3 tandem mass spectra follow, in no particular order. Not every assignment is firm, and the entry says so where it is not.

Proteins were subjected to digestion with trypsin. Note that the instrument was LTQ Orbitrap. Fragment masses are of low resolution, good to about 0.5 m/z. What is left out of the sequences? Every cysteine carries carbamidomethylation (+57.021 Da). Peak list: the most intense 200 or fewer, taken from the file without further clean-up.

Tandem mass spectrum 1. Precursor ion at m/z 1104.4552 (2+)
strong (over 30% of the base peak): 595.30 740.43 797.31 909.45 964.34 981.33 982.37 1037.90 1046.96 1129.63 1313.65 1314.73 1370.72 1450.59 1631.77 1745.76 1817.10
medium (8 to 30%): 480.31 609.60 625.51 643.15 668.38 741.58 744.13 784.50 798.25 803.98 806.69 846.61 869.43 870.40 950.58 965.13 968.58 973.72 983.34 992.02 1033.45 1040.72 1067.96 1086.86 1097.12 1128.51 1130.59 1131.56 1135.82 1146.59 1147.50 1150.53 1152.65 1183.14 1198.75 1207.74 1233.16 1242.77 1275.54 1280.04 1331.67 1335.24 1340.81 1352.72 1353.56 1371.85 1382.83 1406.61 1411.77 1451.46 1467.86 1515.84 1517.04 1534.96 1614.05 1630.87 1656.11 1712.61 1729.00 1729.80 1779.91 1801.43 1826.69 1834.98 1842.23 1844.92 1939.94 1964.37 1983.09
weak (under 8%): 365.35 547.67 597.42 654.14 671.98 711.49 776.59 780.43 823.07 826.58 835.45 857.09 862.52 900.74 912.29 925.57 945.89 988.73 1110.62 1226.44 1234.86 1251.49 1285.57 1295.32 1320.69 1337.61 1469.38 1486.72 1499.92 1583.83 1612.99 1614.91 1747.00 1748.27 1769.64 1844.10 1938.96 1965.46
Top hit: RLPEEDELFS[Phospho]DSDDDAFK
P(correct): 98%
PTMs: phosphorylation on S10
Residues whose order the peaks leave open: R1-E4, S12-D13, A16-K18
Annotation:
y3: 365.35
y4: 480.31
y5: 595.30
a5: 597.42
b5: 625.51
b6: 740.43
b6 M+1: 741.58
y7-17: 780.43
y7: 797.31
y7 M+1: 798.25
y14^2: 857.09
b7: 869.43
y8: 912.29
b8-18: 964.34
y9-98: 981.33
b8: 982.37
b8 M+1: 983.34
y10-98: 1128.51
b9: 1129.63
b9 M+1: 1130.59
b10-98: 1198.75
y10: 1226.44
b11-98: 1313.65
b11-98 M+1: 1314.73
y12-98: 1370.72
y12-98 M+1: 1371.85
b11: 1411.77
b13-98: 1515.84
b13-98 M+1: 1517.04
b14-98: 1630.87
b14-98 M+1: 1631.77
y14: 1712.61
b15-98: 1745.76
b15-17: 1826.69

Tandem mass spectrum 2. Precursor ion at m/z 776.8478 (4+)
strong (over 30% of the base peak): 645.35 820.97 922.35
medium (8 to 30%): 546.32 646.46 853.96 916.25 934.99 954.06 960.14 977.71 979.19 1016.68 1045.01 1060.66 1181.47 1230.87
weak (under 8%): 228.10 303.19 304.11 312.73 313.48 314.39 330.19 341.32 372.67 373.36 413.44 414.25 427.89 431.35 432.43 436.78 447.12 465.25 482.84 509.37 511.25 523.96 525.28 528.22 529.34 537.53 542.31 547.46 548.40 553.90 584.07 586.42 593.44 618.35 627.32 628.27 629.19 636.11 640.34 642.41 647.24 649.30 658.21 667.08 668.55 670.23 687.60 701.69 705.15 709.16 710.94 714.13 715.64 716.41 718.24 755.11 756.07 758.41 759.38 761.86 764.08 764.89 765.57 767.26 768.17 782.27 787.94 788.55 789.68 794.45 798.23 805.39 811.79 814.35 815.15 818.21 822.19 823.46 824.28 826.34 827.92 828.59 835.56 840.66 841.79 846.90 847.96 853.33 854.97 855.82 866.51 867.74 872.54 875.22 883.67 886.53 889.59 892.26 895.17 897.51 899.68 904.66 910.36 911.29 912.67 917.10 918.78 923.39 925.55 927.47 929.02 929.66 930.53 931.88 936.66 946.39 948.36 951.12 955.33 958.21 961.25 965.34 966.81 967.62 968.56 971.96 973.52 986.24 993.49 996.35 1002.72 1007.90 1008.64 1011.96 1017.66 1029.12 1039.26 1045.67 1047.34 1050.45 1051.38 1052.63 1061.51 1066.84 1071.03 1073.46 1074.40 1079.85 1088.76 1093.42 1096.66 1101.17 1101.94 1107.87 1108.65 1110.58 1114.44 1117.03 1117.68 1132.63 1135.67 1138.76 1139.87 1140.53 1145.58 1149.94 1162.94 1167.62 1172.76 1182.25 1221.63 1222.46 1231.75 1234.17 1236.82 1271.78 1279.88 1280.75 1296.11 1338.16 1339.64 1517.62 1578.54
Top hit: AVGLPSDADM[Oxidation]GNS[Phospho]EVGHNALGSGQVVDQGAR
P(correct): 95%
PTMs: oxidation on M10 and phosphorylation on S13
Residues whose order the peaks leave open: A1-V2, G3-L4, P5-L20, Q24-V25, Q28-R31
Annotation:
y4: 431.35
y4 M+1: 432.43
y5: 546.32
y5 M+1: 547.46
y6: 645.35
y6 M+1: 646.46
y8: 872.54
y27-18^3 or b18-17^2: 916.25
y27^3: 922.35
b19^2 or y28^3: 960.14
b20-98^2: 967.62
y29^3: 979.19
y10 or b20^2: 1016.68
b21^2: 1045.01
y11: 1073.46
y11 M+1: 1074.40
b22^2: 1088.76
b24^2 or b25-98^2: 1181.47
b25^2: 1230.87

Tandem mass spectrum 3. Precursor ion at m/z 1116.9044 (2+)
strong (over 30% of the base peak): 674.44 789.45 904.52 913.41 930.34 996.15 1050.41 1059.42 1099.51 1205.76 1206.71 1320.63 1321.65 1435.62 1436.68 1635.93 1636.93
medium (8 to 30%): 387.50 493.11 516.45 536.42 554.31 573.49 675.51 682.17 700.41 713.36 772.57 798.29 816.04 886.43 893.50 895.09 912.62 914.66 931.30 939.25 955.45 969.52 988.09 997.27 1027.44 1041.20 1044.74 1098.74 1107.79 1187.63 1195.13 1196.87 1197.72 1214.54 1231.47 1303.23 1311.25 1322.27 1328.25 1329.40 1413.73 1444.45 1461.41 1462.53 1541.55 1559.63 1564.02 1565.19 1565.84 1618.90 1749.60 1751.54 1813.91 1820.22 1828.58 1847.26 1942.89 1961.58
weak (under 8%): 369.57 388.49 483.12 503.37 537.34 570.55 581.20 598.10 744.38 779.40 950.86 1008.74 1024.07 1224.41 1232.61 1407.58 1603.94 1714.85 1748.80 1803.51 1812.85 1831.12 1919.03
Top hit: GSNGS[Phospho]DAEDDGEDDDTGEVLR
P(correct): 80%
Next best: GS[Phospho]NGSDAEDDGEDDDTGEVLR [20%]
Annotation (top candidate):
b5: 483.12
y4: 516.45
y5: 573.49
b6-17: 581.20
b6: 598.10
y6: 674.44
y6 M+1: 675.51
b8-98: 700.41
y7: 789.45
b8: 798.29
y8-18: 886.43
y8: 904.52
b9: 913.41
b10-98: 930.34
b10-98 M+1: 931.30
y18^2: 988.09
y19-98^2: 996.15
parent-18^2: 1107.79
y11-18: 1187.63
y11: 1205.76
y11 M+1: 1206.71
b12: 1214.54
b13-98: 1231.47
b13-98 M+1: 1232.61
y12: 1320.63
y12 M+1: 1321.65
b13: 1329.40
y13: 1435.62
y13 M+1: 1436.68
b14: 1444.45
b15-18: 1541.55
b15: 1559.63
y15: 1635.93
y15 M+1: 1636.93
b18-98: 1748.80
b18-18: 1828.58